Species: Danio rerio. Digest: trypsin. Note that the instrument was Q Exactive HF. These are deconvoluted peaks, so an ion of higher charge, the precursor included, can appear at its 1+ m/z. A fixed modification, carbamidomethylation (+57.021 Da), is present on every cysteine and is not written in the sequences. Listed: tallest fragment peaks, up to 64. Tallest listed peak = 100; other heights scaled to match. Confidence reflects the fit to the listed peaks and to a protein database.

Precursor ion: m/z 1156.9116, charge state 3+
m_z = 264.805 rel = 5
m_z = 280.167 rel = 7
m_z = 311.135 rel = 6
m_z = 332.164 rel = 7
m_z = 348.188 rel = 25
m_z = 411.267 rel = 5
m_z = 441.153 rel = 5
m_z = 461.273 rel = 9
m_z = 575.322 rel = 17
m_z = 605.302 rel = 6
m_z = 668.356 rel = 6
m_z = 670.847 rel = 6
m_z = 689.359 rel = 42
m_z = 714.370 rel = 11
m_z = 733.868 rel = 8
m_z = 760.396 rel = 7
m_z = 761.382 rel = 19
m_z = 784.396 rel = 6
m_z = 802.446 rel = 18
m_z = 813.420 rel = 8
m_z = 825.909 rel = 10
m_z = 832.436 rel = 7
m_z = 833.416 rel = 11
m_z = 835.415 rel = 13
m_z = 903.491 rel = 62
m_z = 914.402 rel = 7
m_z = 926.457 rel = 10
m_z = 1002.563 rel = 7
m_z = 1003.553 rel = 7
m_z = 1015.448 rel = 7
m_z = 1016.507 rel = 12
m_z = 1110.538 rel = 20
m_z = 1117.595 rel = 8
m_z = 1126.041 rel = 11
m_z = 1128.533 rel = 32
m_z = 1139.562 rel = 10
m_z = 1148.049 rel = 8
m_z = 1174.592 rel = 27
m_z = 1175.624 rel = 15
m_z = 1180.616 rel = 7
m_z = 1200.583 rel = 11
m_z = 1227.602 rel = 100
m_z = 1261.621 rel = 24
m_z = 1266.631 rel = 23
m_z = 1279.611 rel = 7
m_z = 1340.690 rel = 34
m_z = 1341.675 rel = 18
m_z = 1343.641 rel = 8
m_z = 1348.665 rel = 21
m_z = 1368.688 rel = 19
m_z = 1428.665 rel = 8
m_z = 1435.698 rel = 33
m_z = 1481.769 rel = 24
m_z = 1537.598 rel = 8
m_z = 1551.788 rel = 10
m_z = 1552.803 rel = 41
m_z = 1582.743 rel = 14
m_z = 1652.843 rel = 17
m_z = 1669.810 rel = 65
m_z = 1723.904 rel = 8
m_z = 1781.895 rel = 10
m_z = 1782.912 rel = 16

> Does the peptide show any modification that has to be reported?
None.

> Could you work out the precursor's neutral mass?
That works out to 3467.713 Da: (m/z − 1.00728) × 3.

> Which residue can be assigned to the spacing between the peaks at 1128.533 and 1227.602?
The step is 99.069; valine (V) has residue mass 99.068 and matches it.

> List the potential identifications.
TDTCLHSVTLVISGTTISFSSSGDVTLNNINSK (prob. 0.99)

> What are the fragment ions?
[(1227.60, "b11"), (1669.81, "y16"), (903.49, "y8"), (689.36, "y6"), (1340.69, "b12"), (1435.70, "y14"), (1128.53, "b10"), (1174.59, "y11"), (348.19, "y3"), (1261.62, "y12"), (1348.67, "y13"), (1110.54, "b10-H2O"), (802.45, "y7"), (575.32, "y5"), (1782.91, "y17"), (1582.74, "y15"), (835.42, "y16(2+)"), (714.37, "b13(2+)"), (1781.90, "b17-H2O"), (461.27, "y4"), (733.87, "b14-H2O(2+)"), (1148.05, "b22(2+)"), (1117.60, "y10"), (1002.56, "y9"), (914.40, "b8"), (1015.45, "b9"), (670.85, "b12(2+)"), (784.40, "b15-H2O(2+)"), (605.30, "b11-H2O(2+)")]

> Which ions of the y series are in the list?
y3, y4, y5, y6, y7, y8, y9, y10, y11, y12, y13, y14, y15, y16 and y17.

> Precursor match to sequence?
The calculated m/z equals 1156.9103; accordingly, the error equals +1.1 ppm.

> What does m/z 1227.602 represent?
mz=1227.602; ion=b11; description=the first 11 residues (TDTCLHSVTLV), charge 1+

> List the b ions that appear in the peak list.
b8, b9, b10, b11, b12, b13 and b22.